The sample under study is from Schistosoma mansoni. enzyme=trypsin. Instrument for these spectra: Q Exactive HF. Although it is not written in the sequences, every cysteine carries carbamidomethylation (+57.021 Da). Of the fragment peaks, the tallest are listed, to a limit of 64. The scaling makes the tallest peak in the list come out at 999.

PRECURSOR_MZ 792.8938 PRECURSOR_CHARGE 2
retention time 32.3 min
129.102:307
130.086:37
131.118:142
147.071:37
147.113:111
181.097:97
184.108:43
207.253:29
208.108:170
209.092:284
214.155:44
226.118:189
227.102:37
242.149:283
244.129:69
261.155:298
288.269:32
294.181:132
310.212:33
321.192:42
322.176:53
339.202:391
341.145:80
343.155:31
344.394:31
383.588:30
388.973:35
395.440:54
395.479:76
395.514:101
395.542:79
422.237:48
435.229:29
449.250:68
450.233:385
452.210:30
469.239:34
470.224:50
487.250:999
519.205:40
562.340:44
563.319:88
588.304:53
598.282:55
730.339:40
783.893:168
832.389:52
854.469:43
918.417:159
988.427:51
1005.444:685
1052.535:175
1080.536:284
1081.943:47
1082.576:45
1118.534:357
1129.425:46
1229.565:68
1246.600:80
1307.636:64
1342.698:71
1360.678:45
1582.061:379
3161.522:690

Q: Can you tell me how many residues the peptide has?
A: Residues: 14.

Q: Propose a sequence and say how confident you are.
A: QPIQISSTNEPENK (confident, 99%)

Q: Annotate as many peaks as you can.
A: 129.102 [y_1-H2O], 130.086 [y_1-NH3], 147.113 [y_1], 208.108 [b_2-H2O], 209.092 [b_2-NH3], 214.155 [internal IQ-CO], 226.118 [b_2], 227.102 [internal EP], 242.149 [internal IQ], 244.129 [y_2-NH3], 261.155 [y_2], 321.192 [b_3-H2O], 322.176 [b_3-NH3], 339.202 [b_3], 341.145 [internal NEP], 449.250 [b_4-H2O], 450.233 [b_4-NH3], 469.239 [y_4-H2O], 470.224 [y_4-NH3], 487.250 [y_4], 562.340 [b_5-H2O], 563.319 [b_5-NH3], 598.282 [y_5-H2O], 730.339 [y_6], 783.893 [parent-H2O²⁺], 918.417 [y_8], 988.427 [y_9-NH3], 1005.444 [y_9], 1080.536 [b_10-H2O], 1118.534 [y_10], 1229.565 [y_11-NH3], 1246.600 [y_11]

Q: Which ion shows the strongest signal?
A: That peak, m/z 487.250, is y_4: the last 4 residues (PENK), charge 1+.

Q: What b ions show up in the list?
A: b2 and b3.